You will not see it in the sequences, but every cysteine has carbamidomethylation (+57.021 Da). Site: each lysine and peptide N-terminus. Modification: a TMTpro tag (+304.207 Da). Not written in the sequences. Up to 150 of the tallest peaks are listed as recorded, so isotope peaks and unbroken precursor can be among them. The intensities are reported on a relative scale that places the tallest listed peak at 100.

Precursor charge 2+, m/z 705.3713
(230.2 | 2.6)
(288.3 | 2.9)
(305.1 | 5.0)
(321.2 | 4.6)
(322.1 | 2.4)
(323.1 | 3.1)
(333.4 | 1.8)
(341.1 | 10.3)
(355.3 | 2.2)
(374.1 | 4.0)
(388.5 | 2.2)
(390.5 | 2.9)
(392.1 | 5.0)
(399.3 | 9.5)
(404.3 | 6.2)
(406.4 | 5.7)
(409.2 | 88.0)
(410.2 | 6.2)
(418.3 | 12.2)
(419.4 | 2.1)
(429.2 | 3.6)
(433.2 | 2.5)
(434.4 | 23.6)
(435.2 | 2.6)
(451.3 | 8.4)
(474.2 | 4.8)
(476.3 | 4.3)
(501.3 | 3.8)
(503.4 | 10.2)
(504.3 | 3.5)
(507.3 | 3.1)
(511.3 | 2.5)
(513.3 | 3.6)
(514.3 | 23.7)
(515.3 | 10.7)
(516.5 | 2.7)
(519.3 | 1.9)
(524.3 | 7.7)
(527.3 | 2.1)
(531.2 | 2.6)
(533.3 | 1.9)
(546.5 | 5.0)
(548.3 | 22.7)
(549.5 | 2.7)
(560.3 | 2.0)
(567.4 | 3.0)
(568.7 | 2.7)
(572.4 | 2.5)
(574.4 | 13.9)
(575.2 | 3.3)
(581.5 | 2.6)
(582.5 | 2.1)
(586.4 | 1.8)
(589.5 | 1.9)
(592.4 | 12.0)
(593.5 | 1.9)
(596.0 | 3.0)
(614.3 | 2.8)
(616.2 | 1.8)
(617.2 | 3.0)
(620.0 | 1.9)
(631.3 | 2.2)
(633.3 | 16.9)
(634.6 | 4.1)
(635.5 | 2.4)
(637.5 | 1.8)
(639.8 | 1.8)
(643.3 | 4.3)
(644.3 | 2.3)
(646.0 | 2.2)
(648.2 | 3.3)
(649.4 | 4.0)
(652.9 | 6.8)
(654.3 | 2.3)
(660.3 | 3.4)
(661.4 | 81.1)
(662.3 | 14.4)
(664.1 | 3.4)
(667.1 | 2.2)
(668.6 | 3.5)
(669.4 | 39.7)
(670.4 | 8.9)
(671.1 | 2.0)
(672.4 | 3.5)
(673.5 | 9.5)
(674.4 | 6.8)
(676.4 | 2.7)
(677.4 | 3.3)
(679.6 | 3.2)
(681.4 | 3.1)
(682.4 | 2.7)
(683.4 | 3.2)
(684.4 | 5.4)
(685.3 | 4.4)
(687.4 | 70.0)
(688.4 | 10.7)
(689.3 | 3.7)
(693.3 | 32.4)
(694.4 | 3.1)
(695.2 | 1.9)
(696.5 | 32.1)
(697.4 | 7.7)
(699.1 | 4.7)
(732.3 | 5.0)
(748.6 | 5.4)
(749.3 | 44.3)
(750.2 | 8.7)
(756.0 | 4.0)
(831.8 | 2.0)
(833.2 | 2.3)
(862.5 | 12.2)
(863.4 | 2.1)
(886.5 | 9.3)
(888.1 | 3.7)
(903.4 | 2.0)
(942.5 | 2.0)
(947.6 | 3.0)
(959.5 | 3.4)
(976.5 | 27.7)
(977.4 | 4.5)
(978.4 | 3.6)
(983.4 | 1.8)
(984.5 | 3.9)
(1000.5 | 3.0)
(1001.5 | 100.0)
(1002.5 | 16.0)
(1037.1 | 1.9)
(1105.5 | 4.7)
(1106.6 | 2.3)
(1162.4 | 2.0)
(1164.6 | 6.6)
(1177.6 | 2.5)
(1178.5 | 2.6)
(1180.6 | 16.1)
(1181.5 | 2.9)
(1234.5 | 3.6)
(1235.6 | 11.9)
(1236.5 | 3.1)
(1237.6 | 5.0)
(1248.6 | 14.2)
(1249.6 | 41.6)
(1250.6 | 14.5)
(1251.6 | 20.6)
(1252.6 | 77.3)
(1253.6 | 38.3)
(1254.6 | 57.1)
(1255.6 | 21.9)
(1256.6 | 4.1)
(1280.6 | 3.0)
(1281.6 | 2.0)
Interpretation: ENLPQDYAR
Probability correct: 99%
Modifications: only the fixed ones
Chemical formula: C55[13C]7H97N15[15N]2O20
Monoisotopic mass: 1408.7271 Da
Mass error: +0.6 ppm
Intensity explained: 39%
Cleavages seen: 7 of 8
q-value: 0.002
Species: Homo sapiens
Peak labels:
409.2,y3
524.3,y4
749.3,y6
862.5,y7
976.5,y8
434.4,b1
548.3,b2
661.4,b3
886.5,b5
1001.5,b6
1164.6,b7
1235.6,b8
392.1,y3-NH3
732.3,y6-NH3
959.5,y8-NH3
531.2,b2-NH3
643.3,b3-H2O
984.5,b6-NH3
633.3,a3
696.5,p-H2O^2+
410.2,y3 M+1
435.2,b1 M+1
549.5,b2 M+1
662.3,b3 M+1
750.2,y6 M+1
863.4,y7 M+1
977.4,y8 M+1
1002.5,b6 M+1
1236.5,b8 M+1

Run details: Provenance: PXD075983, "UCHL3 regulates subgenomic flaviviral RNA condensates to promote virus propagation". Sample origin: Homo sapiens. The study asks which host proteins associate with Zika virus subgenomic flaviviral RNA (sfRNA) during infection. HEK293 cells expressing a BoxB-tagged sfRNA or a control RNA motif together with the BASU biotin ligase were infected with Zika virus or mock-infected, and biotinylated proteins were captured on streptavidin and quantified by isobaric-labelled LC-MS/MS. Proteins were proteolysed with trypsin. Tandem mass spectra were obtained on Q Exactive HF by means of CID fragmentation. Low-resolution MS/MS; allow 0.5 m/z on fragment masses.